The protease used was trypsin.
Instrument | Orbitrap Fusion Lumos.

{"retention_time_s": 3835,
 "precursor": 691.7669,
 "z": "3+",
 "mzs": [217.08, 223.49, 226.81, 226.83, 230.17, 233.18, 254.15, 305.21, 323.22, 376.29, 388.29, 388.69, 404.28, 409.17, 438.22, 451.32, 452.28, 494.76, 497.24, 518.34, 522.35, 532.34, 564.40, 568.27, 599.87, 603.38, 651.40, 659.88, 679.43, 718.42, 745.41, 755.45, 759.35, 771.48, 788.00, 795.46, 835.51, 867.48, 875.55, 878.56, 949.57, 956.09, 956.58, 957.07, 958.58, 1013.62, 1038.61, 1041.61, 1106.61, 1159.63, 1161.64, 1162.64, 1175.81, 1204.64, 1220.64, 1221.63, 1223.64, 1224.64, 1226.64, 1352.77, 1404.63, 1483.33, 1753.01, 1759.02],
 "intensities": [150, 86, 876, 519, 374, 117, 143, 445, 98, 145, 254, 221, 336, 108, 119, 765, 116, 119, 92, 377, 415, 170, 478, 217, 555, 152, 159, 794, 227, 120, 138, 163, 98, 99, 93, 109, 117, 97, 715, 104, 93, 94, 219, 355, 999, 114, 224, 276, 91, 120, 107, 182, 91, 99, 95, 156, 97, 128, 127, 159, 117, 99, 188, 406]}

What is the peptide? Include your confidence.
[TMTpro]-VQAK[TMTpro]YPVDLK[TMTpro]
Reliability: 99%

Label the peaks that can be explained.
y1: 451.32
y2: 564.40
y3: 679.43
y5: 875.55
y6: 1038.61
y8++: 771.48
y9++: 835.51
b1: 404.28
b2: 532.34
b3: 603.38
b4++: 518.34
b5++: 599.87
b8++: 755.45
a1: 376.29
internal-QAK[TMTpro]Y: 795.46
cleaved tag: 305.21

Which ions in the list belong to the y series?
y1, y2, y3, y5, y6, y8 and y9.

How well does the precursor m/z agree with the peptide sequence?
Computed m/z 691.7678, giving -1.3 ppm error.

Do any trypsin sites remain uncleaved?
The sequence shows 1: after K4.